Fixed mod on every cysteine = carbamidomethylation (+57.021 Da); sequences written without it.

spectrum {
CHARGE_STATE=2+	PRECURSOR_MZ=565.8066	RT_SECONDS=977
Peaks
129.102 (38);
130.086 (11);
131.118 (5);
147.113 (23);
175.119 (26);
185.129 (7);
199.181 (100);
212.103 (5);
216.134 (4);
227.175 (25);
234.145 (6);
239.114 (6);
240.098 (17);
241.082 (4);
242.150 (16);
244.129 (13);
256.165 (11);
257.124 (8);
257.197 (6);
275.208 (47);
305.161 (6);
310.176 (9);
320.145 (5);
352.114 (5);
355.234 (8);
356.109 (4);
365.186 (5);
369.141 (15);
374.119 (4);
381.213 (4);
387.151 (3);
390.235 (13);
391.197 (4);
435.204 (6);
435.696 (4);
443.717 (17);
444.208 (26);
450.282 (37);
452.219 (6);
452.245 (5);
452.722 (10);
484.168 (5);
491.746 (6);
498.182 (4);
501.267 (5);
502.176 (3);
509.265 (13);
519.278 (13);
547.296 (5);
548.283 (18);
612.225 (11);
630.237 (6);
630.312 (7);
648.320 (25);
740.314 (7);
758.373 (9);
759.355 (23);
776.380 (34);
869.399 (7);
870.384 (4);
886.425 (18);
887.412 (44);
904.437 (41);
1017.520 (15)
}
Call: LLQQEEDKK
Match probability: 99%
Mods: none; Formula: C48H83N13O18; Monoisotopic mass: 1129.5979 Da; Precursor error: +0.7 ppm; Source protein: Cytoplasmic dynein 2 heavy chain 1 (DYNC2H1, Q8NCM8); Position in protein: 3422-3430; Organism: Homo sapiens
Fragment annotation:
  147.11 y(1)
  275.21 y(2)
  390.24 y(3)
  519.28 y(4)
  648.32 y(5)
  776.38 y(6)
  904.44 y(7)
  452.72 y(7)²⁺
  1017.52 y(8)
  509.27 y(8)²⁺
  227.18 b(2)
  355.23 b(3)
  129.10 y(1)-H2O
  130.09 y(1)-NH3
  257.20 y(2)-H2O
  501.27 y(4)-H2O
  630.31 y(5)-H2O
  758.37 y(6)-H2O
  759.36 y(6)-NH3
  886.43 y(7)-H2O
  887.41 y(7)-NH3
  443.72 y(7)-H2O²⁺
  444.21 y(7)-NH3²⁺
  199.18 a(2)
  216.13 int(DK-CO)
  242.15 int(LQ)
  244.13 int(DK)
  257.12 int(QQ)
  356.11 int(EED-H2O)
  369.14 int(QEE-H2O)
  374.12 int(EED)
  387.15 int(QEE)
  502.18 int(QEED)

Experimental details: Taxon: Homo sapiens. Recorded for this sample: clinical group: histologically normal; time: adult; material: testis; extract: basic reversed-phase peptide fractionation; method: basic reversed-phase fractionation, LTQ Orbitrap Elite; fraction: 22. Digestion: trypsin. Dissociation method: HCD.